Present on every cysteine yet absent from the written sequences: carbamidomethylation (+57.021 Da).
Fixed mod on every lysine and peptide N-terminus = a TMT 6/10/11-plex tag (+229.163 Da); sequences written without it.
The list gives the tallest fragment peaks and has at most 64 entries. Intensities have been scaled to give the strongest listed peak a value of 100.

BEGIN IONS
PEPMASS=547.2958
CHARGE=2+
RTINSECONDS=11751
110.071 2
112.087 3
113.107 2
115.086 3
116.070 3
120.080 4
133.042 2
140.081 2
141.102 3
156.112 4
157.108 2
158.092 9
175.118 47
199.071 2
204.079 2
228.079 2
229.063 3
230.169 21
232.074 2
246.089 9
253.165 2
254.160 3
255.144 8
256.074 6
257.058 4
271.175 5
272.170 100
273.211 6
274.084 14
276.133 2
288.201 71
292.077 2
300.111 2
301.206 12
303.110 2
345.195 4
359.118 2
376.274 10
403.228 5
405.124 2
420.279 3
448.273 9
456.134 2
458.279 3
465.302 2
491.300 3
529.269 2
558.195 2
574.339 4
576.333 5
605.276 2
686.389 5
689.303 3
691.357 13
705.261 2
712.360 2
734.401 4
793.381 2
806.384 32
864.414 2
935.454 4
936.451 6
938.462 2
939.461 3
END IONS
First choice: AFQDDIR (prob. 99%)
Formula: C45[13C]4H77N12[15N]O15 | Intensity explained: 50% | Backbone bonds with an ion: 6 of 6 | From protein: Inositol polyphosphate multikinase (CHLRE_12g555450v5, A8IYR0) | Position in protein: 50-56 | Organism: Chlamydomonas reinhardtii | Order not shown by the fragments: none
Marked peaks: {"175.118": "y1 +R", "288.201": "y2 +I", "403.228": "y3 +D", "793.381": "y6 +FQD", "301.206": "b1 +A", "448.273": "b2 +F", "576.333": "b3 +Q", "691.357": "b4 +D", "806.384": "b5 +D", "157.108": "y1-H2O", "158.092": "y1-NH3", "271.175": "y2-NH3", "273.211": "a1", "420.279": "a2", "276.133": "int. FQ", "359.118": "int. QDD", "112.087": "immonium R-NH3", "120.080": "immonium F", "230.169": "whole tag"}

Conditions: Sample organism: Chlamydomonas reinhardtii. Flagella proteins separated by SDS-PAGE, in-gel trypsin digestion, TMT 6-plex labelling, high-pH reversed-phase fractionation (8 fractions) or Fe-NTA phosphopeptide enrichment; nanoLC C18 on Q Exactive Plus or Orbitrap Fusion. Experimental condition: method: TMT 6-plex, Q Exactive Plus. Peptides were generated by digestion with trypsin. Ions fragmented via HCD.